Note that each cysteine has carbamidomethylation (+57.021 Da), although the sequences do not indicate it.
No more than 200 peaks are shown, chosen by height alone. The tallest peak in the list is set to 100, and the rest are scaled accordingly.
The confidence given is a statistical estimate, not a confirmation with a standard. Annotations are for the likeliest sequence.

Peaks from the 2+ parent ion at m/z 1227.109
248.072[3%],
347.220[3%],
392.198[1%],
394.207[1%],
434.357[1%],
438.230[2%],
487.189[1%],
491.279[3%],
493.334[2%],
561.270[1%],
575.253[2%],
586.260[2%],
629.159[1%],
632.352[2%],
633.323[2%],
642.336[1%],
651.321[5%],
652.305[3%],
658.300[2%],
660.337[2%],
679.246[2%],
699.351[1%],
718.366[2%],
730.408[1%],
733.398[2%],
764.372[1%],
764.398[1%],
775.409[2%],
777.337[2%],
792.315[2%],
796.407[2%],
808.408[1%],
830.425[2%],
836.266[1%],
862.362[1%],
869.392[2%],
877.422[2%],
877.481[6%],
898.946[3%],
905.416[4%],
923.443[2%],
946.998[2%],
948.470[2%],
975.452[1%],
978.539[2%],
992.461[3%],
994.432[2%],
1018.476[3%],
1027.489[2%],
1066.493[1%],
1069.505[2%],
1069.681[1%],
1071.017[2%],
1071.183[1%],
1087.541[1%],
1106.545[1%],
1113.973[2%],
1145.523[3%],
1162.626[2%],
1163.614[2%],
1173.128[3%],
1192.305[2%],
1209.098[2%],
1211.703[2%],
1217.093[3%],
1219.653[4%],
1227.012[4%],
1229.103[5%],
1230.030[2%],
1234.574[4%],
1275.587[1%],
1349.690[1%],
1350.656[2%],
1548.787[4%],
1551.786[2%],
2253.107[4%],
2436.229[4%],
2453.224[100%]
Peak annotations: 491.279 = y5+; 651.321 = y6+ +C; 764.398 = y7+ +L; 877.481 = y8+ +L; 978.539 = y9+ +T; 1162.626 = y11+ +PS; 1219.653 = y12+ +G; 1548.787 = y15+ +SLE; 2253.107 = y22+; 561.270 = b5+; 660.337 = b6+ +V; 905.416 = b9+ +GGM; 992.461 = b10+ +S; 1234.574 = b12+ +LE; 1018.476 = y20-NH3++; 642.336 = b6-H2O+; 699.351 = b7-H2O+; 1087.541 = b11-H2O+; 877.422 = a9+; 2453.224 = p+
Peptide matches: {"VTLSCVGGMSLEGPSTLLCGSSLK": "90%"}
Modified residues: only the fixed ones; Chemical formula: C102H177N27O36S3; Calculated monoisotopic mass: 2452.2012 Da; Explained intensity: 58%; Cleavages seen: 12 of 23; Protein match: Complement component C7 (C7, D3YXF5); Location: 655-678; Organism: Mus musculus; Precursor neutral mass: 2452.203 Da

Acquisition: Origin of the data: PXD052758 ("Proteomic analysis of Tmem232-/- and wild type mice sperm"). The origin of the sample is Mus musculus. Sample conditions: material: sperm from caudal epididymis; time: 8 weeks old; multiplexed genotypes: Tmem232 knockout and wild type. The protein sample was treated with trypsin for digestion. The spectra were recorded on timsTOF Pro. Peaks come from MaxQuant's processed lists, in which most multiply charged fragments are given as 1+.